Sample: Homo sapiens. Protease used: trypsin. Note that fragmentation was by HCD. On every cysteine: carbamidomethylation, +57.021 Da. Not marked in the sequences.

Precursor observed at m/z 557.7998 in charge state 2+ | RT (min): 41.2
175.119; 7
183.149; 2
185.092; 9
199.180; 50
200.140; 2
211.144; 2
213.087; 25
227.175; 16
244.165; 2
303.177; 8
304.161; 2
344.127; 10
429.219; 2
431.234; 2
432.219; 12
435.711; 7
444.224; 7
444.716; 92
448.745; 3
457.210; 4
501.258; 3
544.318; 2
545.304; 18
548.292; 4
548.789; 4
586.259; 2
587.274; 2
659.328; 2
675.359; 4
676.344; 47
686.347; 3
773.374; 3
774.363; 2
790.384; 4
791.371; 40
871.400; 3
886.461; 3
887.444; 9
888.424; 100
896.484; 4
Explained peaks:
175.119	y1
183.149	int(LP-CO)
185.092	int(PD-CO)
199.180	a2
211.144	int(LP)
213.087	int(PD)
227.175	b2
303.177	y2
344.127	int(PDM)
432.219	y3
435.711	y7-H2O^2
444.716	y7^2
457.210	int(LPDM)
501.258	y8^2
545.304	y4
548.789	parent-H2O^2
676.344	y5
791.371	y6
871.400	y7-NH3
888.424	y7
Ranked matches:
* ILPDMLQ(+0.98)QR - 0.70
* ILPDMLQQ(+0.98)R - 0.25
Precursor neutral mass: 1113.585 Da